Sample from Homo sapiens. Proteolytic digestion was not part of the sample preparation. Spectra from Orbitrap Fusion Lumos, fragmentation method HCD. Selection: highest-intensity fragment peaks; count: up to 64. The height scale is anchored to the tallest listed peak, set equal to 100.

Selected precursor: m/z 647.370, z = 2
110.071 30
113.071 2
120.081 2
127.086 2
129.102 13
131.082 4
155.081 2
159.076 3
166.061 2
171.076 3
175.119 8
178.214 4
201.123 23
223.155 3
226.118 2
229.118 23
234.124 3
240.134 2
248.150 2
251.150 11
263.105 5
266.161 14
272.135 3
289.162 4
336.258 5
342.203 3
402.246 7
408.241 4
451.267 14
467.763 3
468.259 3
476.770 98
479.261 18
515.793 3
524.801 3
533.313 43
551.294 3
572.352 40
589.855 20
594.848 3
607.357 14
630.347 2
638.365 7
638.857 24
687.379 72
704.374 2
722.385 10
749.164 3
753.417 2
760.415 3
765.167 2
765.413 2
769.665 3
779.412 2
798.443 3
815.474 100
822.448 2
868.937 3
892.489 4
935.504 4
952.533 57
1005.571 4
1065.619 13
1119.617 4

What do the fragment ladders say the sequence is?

Converting the precursor at m/z 647.370 (2+) to neutral mass gives 1292.725 Da.

y series, C-terminal residue first, counted from water plus a proton (19.018):
y1 175.119: +156.101 = R
y2 289.162: +114.043 = N
y3 402.246: +113.084 = L/I
y5 572.352: +170.106 = a gap (could be A + V, or G + L/I, in either order)
y6 687.379: +115.027 = D
y7 815.474: +128.095 = K
y8 952.533: +137.059 = H
y9 1065.619: +113.086 = L/I
Delta mass, final y ion to intact peptide (MH+): 228.11 = a gap (could be D + L/I, or E + V, in either order)

b ions, from the N-terminus, starting at a proton (1.007):
b2 229.118: +228.111 = a gap (could be D + L/I, or E + V, or M + P, in either order)
b3 342.203: +113.085 = L/I
b4 479.261: +137.058 = H
b5 607.357: +128.096 = K
b6 722.385: +115.028 = D
b7 779.412: +57.027 = G
b8 892.489: +113.077 = L/I
b9 1005.571: +113.082 = L/I
b10 1119.617: +114.046 = N
Step from the final b ion to the whole peptide (MH+ - H2O): 156.11 = R

Sequence with mass gaps: <gap 228.111>LHKDGLLNR. Mass does not tell L from I, so L stands for either.

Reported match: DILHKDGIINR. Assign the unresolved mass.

228.111: DI, 228.111 by calculation
Total: 1292.720 Da calculated, 1292.725 Da from the precursor.

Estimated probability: 99%
Ions assigned: [(175.119, "y1"), (289.162, "y2"), (402.246, "y3"), (572.352, "y5"), (687.379, "y6"), (815.474, "y7"), (408.241, "y7²⁺"), (952.533, "y8"), (476.770, "y8²⁺"), (1065.619, "y9"), (533.313, "y9²⁺"), (589.855, "y10²⁺"), (229.118, "b2"), (342.203, "b3"), (479.261, "b4"), (607.357, "b5"), (722.385, "b6"), (779.412, "b7"), (892.489, "b8"), (1005.571, "b9"), (1119.617, "b10"), (272.135, "y2-NH3"), (798.443, "y7-NH3"), (935.504, "y8-NH3"), (467.763, "y8-H2O²⁺"), (468.259, "y8-NH3²⁺"), (524.801, "y9-NH3²⁺"), (704.374, "b6-H2O"), (201.123, "a2"), (451.267, "a4"), (638.365, "parent-H2O²⁺"), (638.857, "parent-NH3²⁺"), (223.155, "int LH-CO"), (251.150, "int LH"), (266.161, "int HK"), (110.071, "immonium H")]